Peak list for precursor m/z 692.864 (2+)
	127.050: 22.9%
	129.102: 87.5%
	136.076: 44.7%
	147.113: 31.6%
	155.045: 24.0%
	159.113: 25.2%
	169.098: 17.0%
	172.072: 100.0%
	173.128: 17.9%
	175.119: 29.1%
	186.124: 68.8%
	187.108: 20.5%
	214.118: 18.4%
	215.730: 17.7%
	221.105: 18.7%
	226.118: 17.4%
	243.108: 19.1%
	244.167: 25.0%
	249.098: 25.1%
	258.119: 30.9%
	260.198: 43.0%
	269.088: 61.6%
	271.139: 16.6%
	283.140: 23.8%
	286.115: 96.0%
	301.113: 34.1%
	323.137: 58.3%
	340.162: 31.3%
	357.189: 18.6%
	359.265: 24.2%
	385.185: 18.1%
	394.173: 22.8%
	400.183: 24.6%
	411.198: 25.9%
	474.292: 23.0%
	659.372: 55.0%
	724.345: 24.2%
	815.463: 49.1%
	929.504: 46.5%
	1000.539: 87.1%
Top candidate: GNNVANGVANDVLK - 99%
Theoretical neutral mass: 1383.7106 Da
Intensity explained: 68%
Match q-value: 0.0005
Protein match: Uncharacterized protein (AFUA_4G09310, Q4WPH8)
Neutral mass: 1383.713 Da
Assignments:
mz,ion
129.102,y1-H2O
147.113,y1
155.045,b2-NH3
172.072,b2
186.124,internal NV-CO
214.118,internal NV
243.108,internal ANG
258.119,a3
260.198,y2
269.088,b3-NH3
271.139,internal NGV
286.115,b3
301.113,internal AND
357.189,a4
359.265,y3
385.185,b4
400.183,internal VAND
474.292,y4
659.372,y6
815.463,y8
929.504,y9
1000.539,y10

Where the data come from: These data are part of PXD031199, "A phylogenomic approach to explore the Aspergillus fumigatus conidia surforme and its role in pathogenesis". Sample conditions: material: conidial surface peptides (trypsin shaving); medium: potato dextrose agar. Protease used: trypsin. Instrument: Q Exactive HF.